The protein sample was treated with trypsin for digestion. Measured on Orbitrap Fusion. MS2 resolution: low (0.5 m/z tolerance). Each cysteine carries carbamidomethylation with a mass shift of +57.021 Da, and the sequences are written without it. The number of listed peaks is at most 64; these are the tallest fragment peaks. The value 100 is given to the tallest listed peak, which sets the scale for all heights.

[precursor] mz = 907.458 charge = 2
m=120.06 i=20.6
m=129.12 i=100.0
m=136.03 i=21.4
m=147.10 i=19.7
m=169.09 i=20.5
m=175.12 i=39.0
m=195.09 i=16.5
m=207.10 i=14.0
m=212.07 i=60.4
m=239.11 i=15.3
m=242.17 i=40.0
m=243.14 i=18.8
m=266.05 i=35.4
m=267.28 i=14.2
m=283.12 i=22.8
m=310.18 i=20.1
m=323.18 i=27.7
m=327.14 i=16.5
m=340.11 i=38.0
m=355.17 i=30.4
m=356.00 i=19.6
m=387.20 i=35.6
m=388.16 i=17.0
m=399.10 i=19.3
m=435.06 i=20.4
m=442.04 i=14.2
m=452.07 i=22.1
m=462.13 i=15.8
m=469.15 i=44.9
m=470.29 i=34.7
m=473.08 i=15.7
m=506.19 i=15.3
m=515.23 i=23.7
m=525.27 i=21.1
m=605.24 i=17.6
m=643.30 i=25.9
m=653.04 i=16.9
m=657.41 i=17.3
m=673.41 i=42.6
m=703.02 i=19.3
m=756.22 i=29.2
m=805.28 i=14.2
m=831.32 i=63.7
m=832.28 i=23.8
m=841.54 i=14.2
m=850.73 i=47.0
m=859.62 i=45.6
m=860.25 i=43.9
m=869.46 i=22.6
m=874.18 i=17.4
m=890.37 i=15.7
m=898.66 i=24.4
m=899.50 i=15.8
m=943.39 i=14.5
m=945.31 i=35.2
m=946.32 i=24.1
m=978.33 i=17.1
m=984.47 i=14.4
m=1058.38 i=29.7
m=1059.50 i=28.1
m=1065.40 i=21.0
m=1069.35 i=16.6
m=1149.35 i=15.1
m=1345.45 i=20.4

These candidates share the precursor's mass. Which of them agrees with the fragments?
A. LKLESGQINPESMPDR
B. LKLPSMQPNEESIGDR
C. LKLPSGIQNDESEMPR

Choice A (LKLESGQINPESMPDR). Matching b and y ions: 13 for A, 6 for B and 5 for C.

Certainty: 0.99
Fragment annotation: 831.32 = y7, 850.73 = y15++, 242.17 = b2, 175.12 = y1, 387.20 = y3, 945.31 = y8, 355.17 = b3, 1058.38 = y9, 756.22 = b7, 898.66 = precursor-H2O++, 946.32 = y8 13C, 832.28 = y7 13C, 869.46 = b8, 605.24 = y5, 327.14 = a3, 473.08 = y8++